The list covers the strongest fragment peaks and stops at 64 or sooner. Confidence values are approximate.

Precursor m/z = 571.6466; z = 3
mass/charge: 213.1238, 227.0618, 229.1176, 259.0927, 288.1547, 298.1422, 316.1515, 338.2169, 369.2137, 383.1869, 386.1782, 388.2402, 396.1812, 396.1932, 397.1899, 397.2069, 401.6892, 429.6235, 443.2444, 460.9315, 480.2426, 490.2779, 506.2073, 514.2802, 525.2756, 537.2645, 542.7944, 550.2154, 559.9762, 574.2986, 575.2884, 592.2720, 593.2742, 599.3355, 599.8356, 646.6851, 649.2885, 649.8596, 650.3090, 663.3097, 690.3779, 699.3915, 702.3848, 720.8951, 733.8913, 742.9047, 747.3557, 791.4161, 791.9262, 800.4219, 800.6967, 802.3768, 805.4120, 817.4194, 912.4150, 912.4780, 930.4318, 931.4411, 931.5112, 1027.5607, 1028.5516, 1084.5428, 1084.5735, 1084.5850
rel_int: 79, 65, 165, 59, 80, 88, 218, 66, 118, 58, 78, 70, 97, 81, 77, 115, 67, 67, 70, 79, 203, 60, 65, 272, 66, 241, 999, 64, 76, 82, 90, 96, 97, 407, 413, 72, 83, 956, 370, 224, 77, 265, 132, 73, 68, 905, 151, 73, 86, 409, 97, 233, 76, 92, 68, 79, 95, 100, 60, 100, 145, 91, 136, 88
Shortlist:
* LDSVTLGPLDKADNVR - firm, 99%
Monoisotopic mass: 1711.9105 Da | Mass error: +4.4 ppm | Bonds covered: 10 of 15 | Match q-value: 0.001 | Measured neutral mass: 1711.918 Da | Order taken from the database: P8-L9, A12-R16
Interpreted peaks: {"574.2986": "y5+", "702.3848": "y6+ +K", "817.4194": "y7+ +D", "1027.5607": "y9+ +PL", "514.2802": "y9++", "1084.5735": "y10+ +G", "542.7944": "y10++", "599.3355": "y11++ +L", "649.8596": "y12++ +T", "699.3915": "y13++ +V", "742.9047": "y14++ +S", "800.4219": "y15++ +D", "229.1176": "b2+ +LD", "316.1515": "b3+ +S", "912.4780": "y8-H2O+", "690.3779": "y13-H2O++", "733.8913": "y14-H2O++", "791.4161": "y15-H2O++", "298.1422": "b3-H2O+", "397.2069": "b4-H2O+", "288.1547": "a3+", "369.2137": "internal TLGP", "599.8356": "y11++ M+1"}

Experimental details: The sample was sourced from Chaetomium globosum. Experimental condition: material: secretome; medium: Mandels medium with 10 g/L arabinoxylan; extract: streptavidin bead pull-down, tryptic digest. The digestion used trypsin. For these measurements the instrument was timsTOF HT.